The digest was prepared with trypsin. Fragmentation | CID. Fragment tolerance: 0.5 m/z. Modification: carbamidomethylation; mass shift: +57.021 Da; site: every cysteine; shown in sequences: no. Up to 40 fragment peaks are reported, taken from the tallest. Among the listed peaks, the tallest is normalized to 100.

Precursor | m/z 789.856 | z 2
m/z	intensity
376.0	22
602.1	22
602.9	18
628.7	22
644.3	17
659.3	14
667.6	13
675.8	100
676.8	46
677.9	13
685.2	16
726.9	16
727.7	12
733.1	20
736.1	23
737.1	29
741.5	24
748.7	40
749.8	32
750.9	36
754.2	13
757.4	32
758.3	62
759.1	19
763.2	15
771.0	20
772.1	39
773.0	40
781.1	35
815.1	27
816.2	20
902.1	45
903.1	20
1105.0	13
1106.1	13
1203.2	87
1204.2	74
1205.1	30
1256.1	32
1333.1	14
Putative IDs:
  IDM(ox)PGM(ox)SPEDLDVK, 0.99
Formula: C65H107N15O26S2 | Calculated monoisotopic mass: 1577.6953 Da | Intensity explained: 37% | Bonds covered: 7 of 13 | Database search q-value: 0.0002 | Precursor neutral mass: 1577.697 Da | Order taken from the database: P4-M6, P8-D10, L11-D12, V13-K14
Annotated peaks: [(675.8, "y12^2"), (1203.2, "y11"), (1204.2, "y11 isotope"), (902.1, "y8"), (815.1, "y7"), (376.0, "b3"), (602.1, "y11^2"), (903.1, "y8 isotope"), (733.1, "y13^2"), (1333.1, "b12"), (1105.0, "b10")]